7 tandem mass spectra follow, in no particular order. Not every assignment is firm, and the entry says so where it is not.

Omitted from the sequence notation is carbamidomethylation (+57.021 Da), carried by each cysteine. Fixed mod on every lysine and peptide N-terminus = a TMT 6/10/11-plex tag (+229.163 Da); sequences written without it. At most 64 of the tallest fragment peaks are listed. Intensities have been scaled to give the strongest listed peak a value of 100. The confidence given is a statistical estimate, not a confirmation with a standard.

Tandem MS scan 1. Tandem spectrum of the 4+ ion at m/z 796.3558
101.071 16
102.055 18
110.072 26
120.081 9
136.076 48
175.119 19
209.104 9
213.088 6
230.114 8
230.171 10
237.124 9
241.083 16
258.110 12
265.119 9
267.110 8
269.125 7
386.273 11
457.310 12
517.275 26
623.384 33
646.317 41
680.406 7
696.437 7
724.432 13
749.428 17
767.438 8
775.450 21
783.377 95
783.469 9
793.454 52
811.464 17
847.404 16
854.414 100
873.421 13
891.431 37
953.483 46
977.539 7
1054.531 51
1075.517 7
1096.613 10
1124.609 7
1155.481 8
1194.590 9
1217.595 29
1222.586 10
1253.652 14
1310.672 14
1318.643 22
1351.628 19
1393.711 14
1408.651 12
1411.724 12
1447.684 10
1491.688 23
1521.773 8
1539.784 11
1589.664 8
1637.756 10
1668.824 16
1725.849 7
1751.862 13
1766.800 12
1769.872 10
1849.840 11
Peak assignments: y1 +R 175.119, y4 +ENV 517.275, y5 +E 646.317, y6 +H 783.377, y7 +A 854.414, y8 +V 953.483, y9 +T 1054.531, y10 +Y 1217.595, y11 +T 1318.643, y12 +E 1447.684, b1 +R 386.273, b2 +A 457.310, b4-H3PO4 623.384, b5-H3PO4 724.432, b6-H3PO4 891.431, b8-H3PO4 1075.517, b8-H2O 1155.481, b9-H3PO4 1222.586, b10-H3PO4 1351.628, b11-H3PO4 1408.651, b12-H2O 1589.664, b13-H3PO4 1637.756, b14-H3PO4 1766.800, internal-AH 209.104, internal-TQ 230.114, internal-TY-CO 237.124, internal-QE 258.110, internal-TY 265.119, internal-HE 267.110, imm Q 101.071, imm E 102.055, imm H 110.072, imm F 120.081, imm Y 136.076, tag ion 230.171
Ranking:
1. RAPS(ph)TS(ph)PSFEGTQETYTVAHEENVR, 45%
2. RAPS(ph)TSPS(ph)FEGTQETYTVAHEENVR, 20%
3. RAPSTS(ph)PS(ph)FEGTQETYTVAHEENVR, 15%
4. RAPST(ph)S(ph)PSFEGTQETYTVAHEENVR, 15%
Too few site-determining ions to place the modification firmly.
Protein's organism: Homo sapiens

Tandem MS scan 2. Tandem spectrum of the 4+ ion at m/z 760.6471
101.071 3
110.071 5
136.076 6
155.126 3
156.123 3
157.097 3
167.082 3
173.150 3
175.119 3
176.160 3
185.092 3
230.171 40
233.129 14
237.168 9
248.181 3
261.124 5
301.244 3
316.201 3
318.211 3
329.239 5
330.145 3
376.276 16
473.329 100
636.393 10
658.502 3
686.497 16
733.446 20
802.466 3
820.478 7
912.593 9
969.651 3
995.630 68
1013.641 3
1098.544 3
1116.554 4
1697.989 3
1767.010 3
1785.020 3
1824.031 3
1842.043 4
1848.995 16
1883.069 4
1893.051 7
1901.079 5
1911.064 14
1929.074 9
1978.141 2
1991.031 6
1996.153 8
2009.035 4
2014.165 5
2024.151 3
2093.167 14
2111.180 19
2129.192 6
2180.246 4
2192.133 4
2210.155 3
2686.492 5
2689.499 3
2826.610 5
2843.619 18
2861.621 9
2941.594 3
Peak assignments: y1 +K 376.276, y2 +P 473.329, y2(2+) 237.168, y3 +Y 636.393, y4 +P 733.446, y5 +S 820.478, b1 +V 329.239, b2 +K 686.497, b4 +PE 912.593, b5 +T 1013.641, y5-H2O 802.466, b5-H2O 995.630, b11-H3PO4 1697.989, b12-H3PO4 1785.020, b13-H3PO4 1842.043, b14-H3PO4 2009.035, a1 301.244, a2 658.502, internal-SP-CO 157.097, internal-SP-H2O 167.082, internal-SP 185.092, internal-PY-CO 233.129, internal-PY 261.124, imm Q 101.071, imm H 110.071, imm Y 136.076, tag ion 230.171
Ranking:
1. VKPETPPRQS(ph)HSGS(ph)ISPYPK, 30%
2. VKPETPPRQSHS(ph)GS(ph)ISPYPK, 20%
3. VKPET(ph)PPRQSHSGS(ph)ISPYPK, 20%
4. VKPETPPRQS(ph)HSGSIS(ph)PYPK, 5%
Too few site-determining ions to place the modification firmly.

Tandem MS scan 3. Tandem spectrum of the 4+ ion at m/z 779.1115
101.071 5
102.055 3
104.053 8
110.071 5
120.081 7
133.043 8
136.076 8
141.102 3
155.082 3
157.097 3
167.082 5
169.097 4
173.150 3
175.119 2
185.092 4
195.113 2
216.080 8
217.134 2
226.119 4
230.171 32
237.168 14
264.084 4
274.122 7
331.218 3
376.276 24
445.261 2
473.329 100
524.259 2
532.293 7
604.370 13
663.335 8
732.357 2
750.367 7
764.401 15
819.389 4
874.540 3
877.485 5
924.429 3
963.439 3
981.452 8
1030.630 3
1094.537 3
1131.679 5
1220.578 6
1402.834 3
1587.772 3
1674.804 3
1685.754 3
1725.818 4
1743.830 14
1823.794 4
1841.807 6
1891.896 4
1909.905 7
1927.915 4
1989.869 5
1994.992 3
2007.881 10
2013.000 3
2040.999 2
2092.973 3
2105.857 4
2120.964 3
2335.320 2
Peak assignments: y1 +K 376.276, y2 +P 473.329, y2(2+) 237.168, y3 +M 604.370, y4 +C 764.401, y5 +I 877.485, b1 +T 331.218, b2 +N 445.261, b3 +S 532.293, b4 +M 663.335, b5 +S 750.367, b7 +SS 924.429, b8 +G 981.452, b9 +L 1094.537, b14 1685.754, b5-H2O 732.357, b6-H2O 819.389, b8-H2O 963.439, b11-H3PO4 1220.578, b14-H3PO4 1587.772, b15-H3PO4 1674.804, b16-H3PO4 1841.807, b18-H2O 2105.857, internal-PS-CO 157.097, internal-PS-H2O 167.082, internal-PS 185.092, internal-IC 274.122, imm M 104.053, imm C(cam) 133.043, tag ion 230.171
Ranking:
1. TNSMSSSGLGS(ph)PNRSS(ph)PSIICMPK, 85%
2. TNSMSSSGLGS(ph)PNRS(ph)SPSIICMPK, 10%
Too few site-determining ions to place the modification firmly.
Mods: phosphorylation on S11 and phosphorylation on S16
Chemical formula: C116[13C]8H213N33[15N]2O47P2S3
Bonds covered: 14 of 23
Protein's organism: Homo sapiens

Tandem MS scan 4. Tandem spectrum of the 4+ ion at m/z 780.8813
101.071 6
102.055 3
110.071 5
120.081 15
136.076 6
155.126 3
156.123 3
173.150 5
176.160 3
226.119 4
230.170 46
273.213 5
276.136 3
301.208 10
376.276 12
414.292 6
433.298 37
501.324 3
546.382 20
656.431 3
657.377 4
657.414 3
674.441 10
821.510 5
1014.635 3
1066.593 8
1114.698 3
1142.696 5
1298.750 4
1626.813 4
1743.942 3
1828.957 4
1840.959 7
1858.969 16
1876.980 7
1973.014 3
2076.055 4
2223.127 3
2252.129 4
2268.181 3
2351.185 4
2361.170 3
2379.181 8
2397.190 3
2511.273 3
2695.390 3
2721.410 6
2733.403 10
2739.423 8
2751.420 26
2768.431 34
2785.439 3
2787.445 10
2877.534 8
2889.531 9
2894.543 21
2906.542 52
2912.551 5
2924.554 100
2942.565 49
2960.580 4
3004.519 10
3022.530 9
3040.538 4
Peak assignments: y1 +K 376.276, y2 +G 433.298, y3 +I 546.382, y4 +Q 674.441, y5 +F 821.510, y7 +NM 1066.593, y12 1626.813, b1 +A 301.208, b2 +L 414.292, b3 +S 501.324, y4-H2O 656.431, y4-NH3 657.414, y16-H3PO4 2268.181, b5-H3PO4 657.377, b6-H3PO4 1014.635, b7-H3PO4 1142.696, a1 273.213, imm Q 101.071, imm F 120.081, tag ion 230.170
Ranking:
1. ALSS(ph)SKQSS(ph)SSRDDNMFQIGK, 25%
2. ALSS(ph)SKQS(ph)SSSRDDNMFQIGK, 20%
3. ALSSS(ph)KQSS(ph)SSRDDNMFQIGK, 15%
4. ALSSS(ph)KQS(ph)SSSRDDNMFQIGK, 15%
Too few site-determining ions to place the modification firmly.

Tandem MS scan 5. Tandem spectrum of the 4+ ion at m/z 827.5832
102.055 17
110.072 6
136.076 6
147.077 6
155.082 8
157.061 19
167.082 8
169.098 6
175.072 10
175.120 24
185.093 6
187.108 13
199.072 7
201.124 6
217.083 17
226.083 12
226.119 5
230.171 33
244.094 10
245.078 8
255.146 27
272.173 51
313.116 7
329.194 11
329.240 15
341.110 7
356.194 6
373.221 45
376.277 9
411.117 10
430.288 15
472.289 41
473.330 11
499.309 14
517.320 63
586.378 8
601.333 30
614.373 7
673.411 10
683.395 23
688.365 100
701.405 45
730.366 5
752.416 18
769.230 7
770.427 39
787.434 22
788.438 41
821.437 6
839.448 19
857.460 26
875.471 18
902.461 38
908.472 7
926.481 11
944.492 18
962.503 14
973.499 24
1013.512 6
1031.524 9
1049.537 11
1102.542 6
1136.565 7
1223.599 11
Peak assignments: y1 +R 175.120, y2 +P 272.173, y3 +T 373.221, y4 +V 472.289, y5 +E 601.333, y6 +S 688.365, y7 +V 787.434, y8 +D 902.461, y9 +A 973.499, y10 +E 1102.542, b1 +V 329.240, b2 +T 430.288, b3 +S 517.320, b4 +P 614.373, b5 +S 701.405, b6 +S 788.438, b7 +S 875.471, b8 +S 962.503, b9 +S 1049.537, b10 +S 1136.565, b11 +S 1223.599, y2-NH3 255.146, y3-NH3 356.194, b3-H2O 499.309, b5-H2O 683.395, b6-H2O 770.427, b7-H2O 857.460, b8-H2O 944.492, b9-H2O 1031.524, a4 586.378, a5 673.411, internal-SS-CO 147.077, internal-SS-H2O 157.061, internal-SP-H2O 167.082, internal-VS-H2O 169.098, internal-SS 175.072, internal-SP 185.093, internal-VS 187.108, internal-SE-H2O 199.072, internal-VT 201.124, internal-SE 217.083, internal-DE 245.078, imm E 102.055, tag ion 230.171
Ranking:
1. VTSPSSSSSSSS(ph)S(ph)DSESDDEADVSEVTPR, 15%
2. VTSPSSSSSSSSS(ph)DS(ph)ESDDEADVSEVTPR, 15%
3. VTSPSSSSSSSS(ph)SDS(ph)ESDDEADVSEVTPR, 15%
4. VTSPSSSSSSSSSDS(ph)ES(ph)DDEADVSEVTPR, 15%
Too few site-determining ions to place the modification firmly.

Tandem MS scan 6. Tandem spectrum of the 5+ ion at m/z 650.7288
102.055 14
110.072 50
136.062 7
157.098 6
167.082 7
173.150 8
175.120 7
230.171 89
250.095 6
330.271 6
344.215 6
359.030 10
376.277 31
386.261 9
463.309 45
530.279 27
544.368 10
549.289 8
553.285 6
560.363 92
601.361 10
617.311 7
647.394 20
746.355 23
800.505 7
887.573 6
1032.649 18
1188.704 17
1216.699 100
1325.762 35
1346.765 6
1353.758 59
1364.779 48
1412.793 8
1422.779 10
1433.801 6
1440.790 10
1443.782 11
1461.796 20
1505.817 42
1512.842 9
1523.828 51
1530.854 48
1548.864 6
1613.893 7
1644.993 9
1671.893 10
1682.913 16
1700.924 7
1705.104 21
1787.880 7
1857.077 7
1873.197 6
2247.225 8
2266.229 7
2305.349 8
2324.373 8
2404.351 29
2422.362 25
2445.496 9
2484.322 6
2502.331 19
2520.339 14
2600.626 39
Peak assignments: y1 +K 376.277, y2 +S 463.309, y3 +P 560.363, y4 +S 647.394, y10 1364.779, b1 +N 344.215, b3 +AD 530.279, b4 +S 617.311, b5 +E 746.355, b7 +IK 1216.699, b8 +H 1353.758, b9 +S 1440.790, y10-H2O 1346.765, y11-H3PO4 1433.801, y12-H3PO4 1530.854, b9-H2O 1422.779, b10-H3PO4 1523.828, b12-H3PO4 1787.880, a7 1188.704, a8 1325.762, a9 1412.793, imm E 102.055, imm H 110.072, tag ion 230.171
Ranking:
1. NADSEIKHST(ph)PS(ph)PTRYSLSPSK, 95%
Mods: phosphorylation on T10 and phosphorylation on S12
Chemical formula: C126[13C]12H226N33[15N]3O49P2
Bonds covered: 12 of 21
Protein's organism: Homo sapiens

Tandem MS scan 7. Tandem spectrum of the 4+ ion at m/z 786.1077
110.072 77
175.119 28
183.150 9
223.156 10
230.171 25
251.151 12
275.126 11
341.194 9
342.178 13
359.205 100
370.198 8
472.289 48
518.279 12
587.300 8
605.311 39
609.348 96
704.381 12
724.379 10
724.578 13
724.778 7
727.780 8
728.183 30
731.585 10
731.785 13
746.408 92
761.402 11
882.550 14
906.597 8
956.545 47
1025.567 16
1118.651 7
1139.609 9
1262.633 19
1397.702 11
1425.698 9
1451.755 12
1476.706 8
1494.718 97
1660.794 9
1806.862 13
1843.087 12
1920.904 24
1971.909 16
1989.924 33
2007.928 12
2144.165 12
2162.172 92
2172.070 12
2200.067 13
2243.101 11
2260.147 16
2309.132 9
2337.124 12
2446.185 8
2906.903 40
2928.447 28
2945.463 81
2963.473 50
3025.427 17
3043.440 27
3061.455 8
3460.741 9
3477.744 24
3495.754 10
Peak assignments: y1 +R 175.119, y3 +PS 359.205, y4 +I 472.289, y5 +H 609.348, y6 +H 746.408, y8 +PI 956.545, b4 518.279, b5 +S 605.311, b6 +V 704.381, b7 +G 761.402, b12 1262.633, b13 +Y 1425.698, y3-H2O 341.194, y3-NH3 342.178, y9-H3PO4 1025.567, y10-H3PO4 1139.609, y13-H3PO4 1451.755, b5-H2O 587.300, b14-H3PO4 1494.718, b17-H3PO4 1806.862, b18-H3PO4 1920.904, a13 1397.702, internal-IH-CO 223.156, internal-IH 251.151, internal-HH 275.126, imm H 110.072, tag ion 230.171
Ranking:
1. SGSGSVGNGSSRYS(ph)PSQNS(ph)PIHHIPSR, 95%
Mods: phosphorylation on S14 and phosphorylation on S19
Chemical formula: C121[13C]4H200N41[15N]O49P2
Bonds covered: 12 of 26
Protein's organism: Homo sapiens

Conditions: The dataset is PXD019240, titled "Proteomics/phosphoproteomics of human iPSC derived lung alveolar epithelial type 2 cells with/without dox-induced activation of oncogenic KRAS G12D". Species: Homo sapiens. Protease: trypsin. Measurements were performed with Q Exactive HF-X as the instrument. Fragment m/z values are singly charged equivalents where a charge could be assigned, and as recorded otherwise.